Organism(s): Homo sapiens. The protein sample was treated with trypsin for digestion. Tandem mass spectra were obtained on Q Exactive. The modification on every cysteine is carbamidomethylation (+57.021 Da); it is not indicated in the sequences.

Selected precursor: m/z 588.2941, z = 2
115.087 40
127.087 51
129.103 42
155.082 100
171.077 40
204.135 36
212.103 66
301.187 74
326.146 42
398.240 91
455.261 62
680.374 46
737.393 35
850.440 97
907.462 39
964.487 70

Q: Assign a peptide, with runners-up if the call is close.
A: GGPGGP[+15.9949]GPQGPPGK
Probability correct: 90%

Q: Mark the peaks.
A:
127.087: internal-GP-CO
129.103: y1-H2O
155.082: internal-GP
171.077: internal-GP[+15.9949]
204.135: y2
212.103: b3
301.187: y3
326.146: b5
398.240: y4
455.261: y5
680.374: y7
737.393: y8
850.440: y9
907.462: y10
964.487: y11

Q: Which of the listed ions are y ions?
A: y2, y3, y4, y5, y7, y8, y9, y10 and y11.